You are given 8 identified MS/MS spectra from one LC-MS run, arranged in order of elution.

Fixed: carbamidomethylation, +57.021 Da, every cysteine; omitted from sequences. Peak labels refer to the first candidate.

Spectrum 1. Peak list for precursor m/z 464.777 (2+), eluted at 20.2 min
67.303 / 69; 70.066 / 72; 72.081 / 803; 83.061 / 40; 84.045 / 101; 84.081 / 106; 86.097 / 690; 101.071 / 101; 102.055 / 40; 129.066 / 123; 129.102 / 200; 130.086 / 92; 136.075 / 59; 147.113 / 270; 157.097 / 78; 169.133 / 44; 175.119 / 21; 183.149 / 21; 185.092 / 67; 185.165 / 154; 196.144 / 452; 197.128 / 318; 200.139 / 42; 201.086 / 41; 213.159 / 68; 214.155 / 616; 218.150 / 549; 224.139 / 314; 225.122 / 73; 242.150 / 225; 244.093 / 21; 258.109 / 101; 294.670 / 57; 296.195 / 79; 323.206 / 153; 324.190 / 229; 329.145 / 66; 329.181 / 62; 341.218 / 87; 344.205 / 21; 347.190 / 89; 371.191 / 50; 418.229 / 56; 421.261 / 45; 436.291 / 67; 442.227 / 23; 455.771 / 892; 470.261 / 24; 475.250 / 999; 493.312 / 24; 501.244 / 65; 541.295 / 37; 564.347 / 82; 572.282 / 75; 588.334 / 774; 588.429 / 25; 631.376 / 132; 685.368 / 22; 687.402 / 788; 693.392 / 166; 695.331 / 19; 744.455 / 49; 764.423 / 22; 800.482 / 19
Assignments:
147.11: y1
218.15: y2
347.19: y3
418.23: y4
475.25: y5
588.33: y6
294.67: y6++
687.40: y7
344.21: y7++
800.48: y8
242.15: b2
341.22: b3
129.10: y1-H2O
130.09: y1-NH3
200.14: y2-H2O
329.18: y3-H2O
224.14: b2-H2O
225.12: b2-NH3
323.21: b3-H2O
324.19: b3-NH3
436.29: b4-H2O
493.31: b5-H2O
564.35: b6-H2O
693.39: b7-H2O
764.42: b8-H2O
101.07: a1
214.16: a2
455.77: p-H2O++
129.07: internal GA
185.17: internal IV-CO
201.09: internal AE
213.16: internal IV
258.11: internal GAE
329.15: internal GAEA
371.19: internal LGAE
72.08: immonium V
84.05: immonium E-H2O
84.08: immonium K-NH3
86.10: immonium L/I
102.06: immonium E
Candidate sequences:
  QIVLGAEAK (0.99)
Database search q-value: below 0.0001; Protein match: Nucleoplasmin core domain-containing protein (NEZAVI_LOCUS12757, A0A9P0HKI7); Species: Nezara viridula

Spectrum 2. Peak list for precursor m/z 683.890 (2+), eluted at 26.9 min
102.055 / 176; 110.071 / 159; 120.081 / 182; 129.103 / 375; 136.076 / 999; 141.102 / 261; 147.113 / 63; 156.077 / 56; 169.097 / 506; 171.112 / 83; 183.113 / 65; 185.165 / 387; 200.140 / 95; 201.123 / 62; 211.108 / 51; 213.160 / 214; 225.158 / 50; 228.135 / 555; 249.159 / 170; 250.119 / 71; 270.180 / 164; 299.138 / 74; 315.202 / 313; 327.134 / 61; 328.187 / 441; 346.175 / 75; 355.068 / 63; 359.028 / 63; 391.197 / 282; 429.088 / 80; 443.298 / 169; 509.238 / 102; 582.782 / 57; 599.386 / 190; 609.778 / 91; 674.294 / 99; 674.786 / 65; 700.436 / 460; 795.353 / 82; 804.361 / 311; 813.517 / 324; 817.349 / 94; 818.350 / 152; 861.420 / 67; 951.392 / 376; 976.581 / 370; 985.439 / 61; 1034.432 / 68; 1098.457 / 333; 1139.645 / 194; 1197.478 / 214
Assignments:
147.11: y1
315.20: y3
443.30: y4
599.39: y6
700.44: y7
813.52: y8
976.58: y9
1139.65: y10
228.14: b2
391.20: b3
129.10: y1-H2O
201.12: y2-NH3
211.11: b2-NH3
200.14: a2
141.10: internal PA-CO
169.10: internal PA
299.14: internal YY-CO
327.13: internal YY
136.08: immonium Y
Candidate sequences:
  LNYYLTGVKPAK (0.99)
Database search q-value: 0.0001; Protein match: Nucleolar protein 56 (NEZAVI_LOCUS13215, A0A9P0HMM5); Species: Nezara viridula

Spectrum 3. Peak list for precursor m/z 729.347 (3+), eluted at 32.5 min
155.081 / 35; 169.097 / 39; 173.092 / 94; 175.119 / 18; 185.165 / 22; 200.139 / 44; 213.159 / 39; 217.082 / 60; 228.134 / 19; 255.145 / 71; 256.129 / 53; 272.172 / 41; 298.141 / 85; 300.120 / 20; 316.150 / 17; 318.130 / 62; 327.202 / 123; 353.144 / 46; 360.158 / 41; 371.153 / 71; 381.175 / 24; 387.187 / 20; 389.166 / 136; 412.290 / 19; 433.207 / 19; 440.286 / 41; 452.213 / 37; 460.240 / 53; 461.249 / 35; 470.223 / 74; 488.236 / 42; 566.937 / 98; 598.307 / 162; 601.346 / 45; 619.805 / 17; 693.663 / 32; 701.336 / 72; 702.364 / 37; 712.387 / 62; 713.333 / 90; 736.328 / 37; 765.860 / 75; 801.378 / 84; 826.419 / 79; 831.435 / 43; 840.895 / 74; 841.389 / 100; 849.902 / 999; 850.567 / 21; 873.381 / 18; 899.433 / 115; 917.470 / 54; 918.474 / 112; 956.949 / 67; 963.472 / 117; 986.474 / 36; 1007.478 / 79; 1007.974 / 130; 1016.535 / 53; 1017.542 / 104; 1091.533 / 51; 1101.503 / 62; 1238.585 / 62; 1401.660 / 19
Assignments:
175.12: y1
461.25: y4
598.31: y5
713.33: y6
826.42: y7
963.47: y8
1091.53: y9
1238.59: y10
619.81: y10++
1401.66: y11
701.34: y11++
765.86: y12++
801.38: y13++
849.90: y14++
899.43: y15++
956.95: y16++
1007.48: y17++
173.09: b2
389.17: b4
488.24: b5
840.90: y14-H2O++
841.39: y14-NH3++
155.08: b2-H2O
256.13: b3-H2O
371.15: b4-H2O
470.22: b5-H2O
460.24: a5
169.10: internal PA
217.08: internal TD
298.14: internal PAE
300.12: internal TTD-H2O
316.15: internal TDV
318.13: internal TTD
736.33: internal PAEYFQ
1007.97: y17++ isotope
Candidate sequences:
  ATTDVPAEYFQHLDHTGQR (0.99)
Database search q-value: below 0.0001; Protein match: Protein transport protein Sec24C (NEZAVI_LOCUS12574, A0A9P0HLV5); Species: Nezara viridula

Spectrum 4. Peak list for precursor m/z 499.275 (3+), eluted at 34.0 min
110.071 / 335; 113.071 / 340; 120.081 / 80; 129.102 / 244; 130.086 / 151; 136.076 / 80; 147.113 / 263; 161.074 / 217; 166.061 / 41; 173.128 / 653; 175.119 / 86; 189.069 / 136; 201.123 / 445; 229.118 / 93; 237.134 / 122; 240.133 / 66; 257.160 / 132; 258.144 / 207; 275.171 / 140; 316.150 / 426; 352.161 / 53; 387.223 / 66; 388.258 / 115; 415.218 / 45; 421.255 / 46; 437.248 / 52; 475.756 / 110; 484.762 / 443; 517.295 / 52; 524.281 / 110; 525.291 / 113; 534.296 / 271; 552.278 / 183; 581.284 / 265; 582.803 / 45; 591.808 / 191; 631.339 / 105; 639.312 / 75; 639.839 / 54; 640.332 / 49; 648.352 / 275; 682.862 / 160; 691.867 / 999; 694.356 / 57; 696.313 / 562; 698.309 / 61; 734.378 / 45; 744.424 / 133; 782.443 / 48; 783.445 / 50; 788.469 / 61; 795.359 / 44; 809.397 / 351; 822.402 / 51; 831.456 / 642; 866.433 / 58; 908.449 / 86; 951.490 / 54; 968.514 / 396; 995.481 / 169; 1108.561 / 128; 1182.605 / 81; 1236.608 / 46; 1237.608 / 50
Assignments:
147.11: y1
275.17: y2
388.26: y3
517.30: y4
631.34: y5
744.42: y6
831.46: y7
968.51: y8
484.76: y8++
534.30: y9++
1182.61: y10
591.81: y10++
648.35: y11++
691.87: y12++
201.12: b2
1108.56: b10
129.10: y1-H2O
130.09: y1-NH3
257.16: y2-H2O
258.14: y2-NH3
951.49: y8-NH3
475.76: y8-H2O++
525.29: y9-H2O++
582.80: y10-H2O++
639.84: y11-NH3++
682.86: y12-H2O++
734.38: b7-H2O
173.13: a2
229.12: internal LD
237.13: internal VH
316.15: internal SLD
352.16: internal DVH
415.22: internal SLDV
437.25: internal VHSL
110.07: immonium H
Candidate sequences:
  ISLDVHSLNELQK (0.99)
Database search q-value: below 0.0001; Protein match: Alanine--tRNA ligase (NEZAVI_LOCUS494, A0A9P0DY89); Species: Nezara viridula
Probable second peptide in the scan: GMIDCFVR/2 at m/z 499.23, with y1 175.12, b2 189.07, y3 421.26, y4 581.28, y5 696.31, y6 809.40

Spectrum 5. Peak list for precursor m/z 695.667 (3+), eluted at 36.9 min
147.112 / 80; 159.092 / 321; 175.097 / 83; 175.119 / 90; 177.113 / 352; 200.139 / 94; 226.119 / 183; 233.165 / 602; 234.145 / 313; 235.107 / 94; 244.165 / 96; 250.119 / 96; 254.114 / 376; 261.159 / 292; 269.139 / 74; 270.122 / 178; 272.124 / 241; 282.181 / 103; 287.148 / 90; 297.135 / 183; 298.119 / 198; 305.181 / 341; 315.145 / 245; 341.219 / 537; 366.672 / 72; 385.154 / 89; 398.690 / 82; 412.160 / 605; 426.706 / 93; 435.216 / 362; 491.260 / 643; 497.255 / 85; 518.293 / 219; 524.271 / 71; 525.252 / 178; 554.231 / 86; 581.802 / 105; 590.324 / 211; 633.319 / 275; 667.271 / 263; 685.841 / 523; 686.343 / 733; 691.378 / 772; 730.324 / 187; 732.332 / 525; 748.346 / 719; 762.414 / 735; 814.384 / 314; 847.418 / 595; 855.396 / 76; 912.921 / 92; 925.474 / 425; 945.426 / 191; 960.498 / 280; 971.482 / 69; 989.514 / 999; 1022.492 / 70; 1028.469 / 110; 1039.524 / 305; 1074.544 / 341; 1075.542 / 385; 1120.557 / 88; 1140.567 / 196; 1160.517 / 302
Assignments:
147.11: y1
234.15: y2
305.18: y3
491.26: y4
590.32: y5
691.38: y6
762.41: y7
925.47: y8
1039.52: y9
1140.57: y10
912.92: y16++
261.16: b2
814.38: b7
945.43: b8
1160.52: b10
1022.49: y9-NH3
398.69: b7-H2O++
1028.47: b9-H2O
233.17: a2
235.11: internal YA
159.09: immonium W
Candidate sequences:
  LFTSHNNMTNYATVWASK (0.99)
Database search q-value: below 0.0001; Protein match: RNA helicase (NEZAVI_LOCUS13975, A0A9P0HPN9); Species: Nezara viridula

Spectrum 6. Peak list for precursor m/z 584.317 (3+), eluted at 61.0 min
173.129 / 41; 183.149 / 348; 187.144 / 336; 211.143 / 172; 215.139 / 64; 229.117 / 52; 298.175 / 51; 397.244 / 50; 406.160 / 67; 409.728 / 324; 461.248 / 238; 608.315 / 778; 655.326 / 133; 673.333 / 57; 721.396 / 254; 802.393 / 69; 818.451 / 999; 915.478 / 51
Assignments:
461.25: y4
608.32: y5
721.40: y6
818.45: y7
409.73: y7++
215.14: b2
673.33: b6
298.18: b3-H2O
397.24: b4-H2O
655.33: b6-H2O
802.39: b7-H2O
915.48: b8-H2O
187.14: a2
183.15: internal LP-CO
211.14: internal LP
229.12: internal VE
406.16: internal EEF
Candidate sequences:
  TLTVEEFLPIFSQAR (0.90)
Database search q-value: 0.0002; Protein match: Myosin light chain alkali (NEZAVI_LOCUS14005, A0A9P0HQJ9); Species: Nezara viridula

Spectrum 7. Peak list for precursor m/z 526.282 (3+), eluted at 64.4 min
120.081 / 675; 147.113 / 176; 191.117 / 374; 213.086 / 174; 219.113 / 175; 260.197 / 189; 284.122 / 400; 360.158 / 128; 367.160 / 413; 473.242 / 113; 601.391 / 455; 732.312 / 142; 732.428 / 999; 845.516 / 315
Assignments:
147.11: y1
260.20: y2
601.39: y5
732.43: y6
845.52: y7
219.11: b2
732.31: b7
191.12: a2
213.09: internal PD
284.12: internal APD
360.16: internal IMD
473.24: internal IMDL
120.08: immonium F
Candidate sequences:
  FAPDATEIMDLLLK (0.90)
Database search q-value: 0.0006; Protein match: TOG domain-containing protein (NEZAVI_LOCUS12259, A0A9P0HL07); Species: Nezara viridula

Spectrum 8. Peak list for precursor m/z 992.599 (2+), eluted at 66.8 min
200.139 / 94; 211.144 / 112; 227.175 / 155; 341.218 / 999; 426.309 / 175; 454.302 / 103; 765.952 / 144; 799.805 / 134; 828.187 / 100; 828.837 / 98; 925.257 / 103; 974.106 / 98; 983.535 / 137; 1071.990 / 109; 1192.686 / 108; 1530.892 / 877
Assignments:
1192.69: y10
1530.89: y13
765.95: y13++
227.18: b2
341.22: b3
454.30: b4
426.31: a4
211.14: internal IP
Candidate sequences:
  LLNIPLQTYNNILTILK (0.90)
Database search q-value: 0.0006; Protein match: Vacuolar protein sorting-associated protein 35 (NEZAVI_LOCUS11469, A0A9P0HJ43); Species: Nezara viridula

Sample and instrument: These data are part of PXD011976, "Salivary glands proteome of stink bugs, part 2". Sample from Nezara viridula. The proteins had been digested by trypsin. MS used: Q Exactive Plus.